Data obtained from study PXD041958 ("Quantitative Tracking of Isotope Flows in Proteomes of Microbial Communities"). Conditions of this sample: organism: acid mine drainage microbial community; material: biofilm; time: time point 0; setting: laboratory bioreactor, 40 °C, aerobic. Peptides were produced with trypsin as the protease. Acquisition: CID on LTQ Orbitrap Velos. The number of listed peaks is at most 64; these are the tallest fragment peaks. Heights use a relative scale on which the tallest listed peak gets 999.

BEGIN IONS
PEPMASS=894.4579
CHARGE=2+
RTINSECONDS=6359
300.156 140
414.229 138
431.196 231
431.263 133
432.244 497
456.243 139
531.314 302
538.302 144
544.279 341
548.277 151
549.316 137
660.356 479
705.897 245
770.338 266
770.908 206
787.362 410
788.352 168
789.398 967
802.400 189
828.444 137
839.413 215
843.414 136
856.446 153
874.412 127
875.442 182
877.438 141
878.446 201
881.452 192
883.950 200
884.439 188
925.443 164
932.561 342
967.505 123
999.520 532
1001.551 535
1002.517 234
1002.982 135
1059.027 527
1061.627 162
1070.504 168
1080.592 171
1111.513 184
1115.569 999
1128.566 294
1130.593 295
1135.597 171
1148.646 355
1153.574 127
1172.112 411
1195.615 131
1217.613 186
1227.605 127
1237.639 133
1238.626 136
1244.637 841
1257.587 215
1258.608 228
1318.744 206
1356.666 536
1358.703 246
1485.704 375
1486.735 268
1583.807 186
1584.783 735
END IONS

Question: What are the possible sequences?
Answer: AIDMINQ[+0.9840]IVEEVQ[+0.9840]VGK, 0.99

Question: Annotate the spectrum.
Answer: 300.16 (b3+), 431.20 (b4+), 432.24 (y4+), 456.24 (internal NQ[+0.9840]IV), 531.31 (y5+), 544.28 (b5+), 660.36 (y6+), 770.34 (b7-NH3+), 787.36 (b7+), 789.40 (y7+), 802.40 (y14++), 999.52 (b9+), 1001.55 (y9+), 1128.57 (b10+), 1130.59 (y10+), 1227.61 (y11-NH3+), 1244.64 (y11+), 1257.59 (b11+), 1356.67 (b12+), 1485.70 (b13+), 1584.78 (b14+)

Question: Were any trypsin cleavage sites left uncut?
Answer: Missed cleavages: none.

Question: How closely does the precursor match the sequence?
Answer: We calculate m/z 894.4584, so the error is -0.6 ppm.

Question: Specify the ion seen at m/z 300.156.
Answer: m/z 300.156 is labelled b3+, which refers to the first 3 residues (AID), charge 1+.